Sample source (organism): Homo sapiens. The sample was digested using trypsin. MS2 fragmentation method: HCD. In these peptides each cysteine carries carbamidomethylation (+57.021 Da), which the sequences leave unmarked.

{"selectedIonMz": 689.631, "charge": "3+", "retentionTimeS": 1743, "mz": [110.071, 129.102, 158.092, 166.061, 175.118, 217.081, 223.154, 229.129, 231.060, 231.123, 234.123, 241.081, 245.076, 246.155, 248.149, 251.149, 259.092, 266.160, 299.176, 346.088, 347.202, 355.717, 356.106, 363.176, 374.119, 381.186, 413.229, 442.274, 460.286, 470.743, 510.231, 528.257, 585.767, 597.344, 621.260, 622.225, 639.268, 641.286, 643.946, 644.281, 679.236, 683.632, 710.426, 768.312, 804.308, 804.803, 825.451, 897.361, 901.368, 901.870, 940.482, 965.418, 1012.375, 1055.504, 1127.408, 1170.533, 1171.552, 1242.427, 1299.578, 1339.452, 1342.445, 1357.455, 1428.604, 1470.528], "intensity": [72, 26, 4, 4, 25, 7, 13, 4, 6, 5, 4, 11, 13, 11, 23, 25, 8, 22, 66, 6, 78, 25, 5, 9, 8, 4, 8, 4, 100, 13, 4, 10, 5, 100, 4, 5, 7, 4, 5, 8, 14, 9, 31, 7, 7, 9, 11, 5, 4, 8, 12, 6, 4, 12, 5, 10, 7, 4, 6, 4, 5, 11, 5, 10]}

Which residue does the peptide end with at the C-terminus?
That is arginine (R).

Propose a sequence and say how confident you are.
HKDEEEEDDDDIHITAR
Probability: 99%

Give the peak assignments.
110.071 immonium H, 158.092 y1-17, 175.118 y1, 217.081 int. DE-28, 223.154 int. IH-28, 229.129 y2-17, 231.060 int. DD, 241.081 int. EE-18, 245.076 int. DE, 246.155 y2, 248.149 b2-18, 251.149 int. IH, 259.092 int. EE, 266.160 b2, 299.176 y5^2, 346.088 int. DDD, 347.202 y3, 355.717 y6^2, 356.106 int. DEE-18, 363.176 b3-18, 374.119 int. DEE, 381.186 b3, 413.229 y7^2, 442.274 y4-18, 460.286 y4, 470.743 y8^2, 510.231 b4, 528.257 y9^2, 585.767 y10^2, 597.344 y5, 621.260 b5-18, 639.268 b5, 641.286 y11-18^2, 643.946 y16^3, 644.281 y16^3 iso1, 679.236 b11^2, 683.632 parent-18^3, 710.426 y6, 768.312 b6, 804.308 b13^2, 804.803 b13^2 iso1, 825.451 y7, 897.361 b7, 901.368 y15^2, 901.870 y15^2 iso1, 940.482 y8, 965.418 y16^2, 1012.375 b8, 1055.504 y9, 1127.408 b9, 1170.533 y10, 1242.427 b10, 1299.578 y11, 1339.452 b11-18, 1357.455 b11, 1428.604 y12, 1470.528 b12